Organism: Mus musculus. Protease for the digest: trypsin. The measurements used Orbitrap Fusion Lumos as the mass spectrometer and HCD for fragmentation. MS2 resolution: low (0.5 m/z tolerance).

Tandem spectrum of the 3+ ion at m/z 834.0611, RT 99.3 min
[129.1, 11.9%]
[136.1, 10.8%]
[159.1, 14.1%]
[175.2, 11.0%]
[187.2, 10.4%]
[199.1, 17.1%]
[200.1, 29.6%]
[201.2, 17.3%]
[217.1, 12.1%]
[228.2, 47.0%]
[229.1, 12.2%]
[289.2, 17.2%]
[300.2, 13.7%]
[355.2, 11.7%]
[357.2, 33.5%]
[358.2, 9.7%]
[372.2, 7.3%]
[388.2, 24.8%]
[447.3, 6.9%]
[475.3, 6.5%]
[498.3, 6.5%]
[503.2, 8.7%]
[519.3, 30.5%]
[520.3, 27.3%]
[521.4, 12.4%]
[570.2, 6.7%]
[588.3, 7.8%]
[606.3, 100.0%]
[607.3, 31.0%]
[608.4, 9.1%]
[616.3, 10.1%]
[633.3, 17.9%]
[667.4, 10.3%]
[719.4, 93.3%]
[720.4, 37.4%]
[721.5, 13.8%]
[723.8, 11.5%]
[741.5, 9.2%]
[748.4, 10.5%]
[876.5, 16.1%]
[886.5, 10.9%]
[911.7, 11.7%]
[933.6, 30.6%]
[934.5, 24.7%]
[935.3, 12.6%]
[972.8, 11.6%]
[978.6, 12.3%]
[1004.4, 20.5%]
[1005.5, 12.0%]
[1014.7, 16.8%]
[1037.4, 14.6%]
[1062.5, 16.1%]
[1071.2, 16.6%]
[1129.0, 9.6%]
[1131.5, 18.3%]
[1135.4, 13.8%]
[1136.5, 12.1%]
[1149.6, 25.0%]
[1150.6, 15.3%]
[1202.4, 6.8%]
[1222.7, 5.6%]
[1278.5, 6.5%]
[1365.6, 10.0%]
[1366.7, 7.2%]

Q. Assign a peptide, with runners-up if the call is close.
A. NLEYLDQQMSESETLISMVNR
How sure: near certain, 99%
Could also be: -

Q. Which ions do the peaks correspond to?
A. 175.2 y1; 289.2 y2; 388.2 y3; 519.3 y4; 606.3 y5; 719.4 y6; 933.6 y8; 1062.5 y9; 1149.6 y10; 1278.5 y11; 1365.6 y12; 228.2 b2; 357.2 b3; 633.3 b5; 748.4 b6; 876.5 b7; 1004.4 b8; 1135.4 b9; 1222.7 b10; 588.3 y5-18; 503.2 b4-17; 616.3 b5-17; 667.4 b11-18(2+); 200.1 a2; 136.1 Y immonium; 358.2 b3 M+1; 607.3 y5 M+1; 720.4 y6 M+1; 1005.5 b8 M+1; 1136.5 b9 M+1; 1150.6 y10 M+1; 1366.7 y12 M+1

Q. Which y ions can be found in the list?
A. y1, y2, y3, y4, y5, y6, y8, y9, y10, y11 and y12.